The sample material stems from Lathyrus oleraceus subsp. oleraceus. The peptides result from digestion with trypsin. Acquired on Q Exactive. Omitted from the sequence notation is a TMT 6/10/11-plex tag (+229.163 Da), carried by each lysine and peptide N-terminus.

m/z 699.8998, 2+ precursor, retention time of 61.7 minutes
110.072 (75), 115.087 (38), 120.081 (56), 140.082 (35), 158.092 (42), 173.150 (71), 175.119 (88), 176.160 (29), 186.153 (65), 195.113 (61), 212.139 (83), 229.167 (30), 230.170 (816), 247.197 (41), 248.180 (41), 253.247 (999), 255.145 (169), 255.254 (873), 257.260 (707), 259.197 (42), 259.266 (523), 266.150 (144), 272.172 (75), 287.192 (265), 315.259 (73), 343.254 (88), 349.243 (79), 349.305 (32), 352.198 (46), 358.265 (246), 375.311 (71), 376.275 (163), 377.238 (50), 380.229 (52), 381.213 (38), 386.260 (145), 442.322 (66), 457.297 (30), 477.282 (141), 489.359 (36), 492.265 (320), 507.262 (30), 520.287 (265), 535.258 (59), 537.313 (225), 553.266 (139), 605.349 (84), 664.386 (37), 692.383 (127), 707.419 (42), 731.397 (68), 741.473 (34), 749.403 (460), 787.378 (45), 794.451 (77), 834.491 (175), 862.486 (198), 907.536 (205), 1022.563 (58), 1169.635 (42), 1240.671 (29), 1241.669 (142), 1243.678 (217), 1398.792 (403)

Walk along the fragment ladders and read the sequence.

With a charge of 2+, the precursor at m/z 699.8998 amounts to 1397.785 Da as a neutral molecule.

y series (read from the C-terminus; start 19.018, water plus a proton):
y1 175.119: +156.101 = R
y2 272.172: +97.053 = P
y(n) 537.313: +265.141 = an open gap
y(n) 707.419: +170.106 = a gap that could be A + V, or G + L/I
y(n) 794.451: +87.032 = S
y(n) 907.536: +113.085 = L/I
y(n) 1022.563: +115.027 = D
Last y -> MH+ (whole peptide): 376.23 = F with the terminal +229.16

b series, read from the N-terminus, starting from a proton (1.007):
b1 377.238: +376.231 = F with the terminal +229.16
b2 492.265: +115.027 = D
b3 605.349: +113.084 = L/I
b4 692.383: +87.034 = S
b5 749.403: +57.020 = G
b6 862.486: +113.083 = L/I

Reading, N- to C-terminus: FDLSGL[gap 265.141]PR (unresolved stretches are given as masses). Leu and Ile weigh the same, so both are written L.

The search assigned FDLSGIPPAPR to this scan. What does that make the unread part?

265.141 Da is PPA, whose residues add up to 265.143.
Peptide mass: 1397.787 Da (calculated).

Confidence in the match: confident
Fragment assignments: 120.081: Imm-F; 158.092: y1-NH3; 175.119: y1; 230.170: intact tag; 255.145: y2-NH3; 266.150: internal PPA; 272.172: y2; 349.243: a1; 377.238: b1; 492.265: b2; 520.287: y5-NH3; 537.313: y5; 605.349: b3; 664.386: a4; 692.383: b4; 707.419: y7; 731.397: b5-H2O; 749.403: b5; 794.451: y8; 834.491: a6; 862.486: b6; 907.536: y9; 1022.563: y10; 1398.792: prec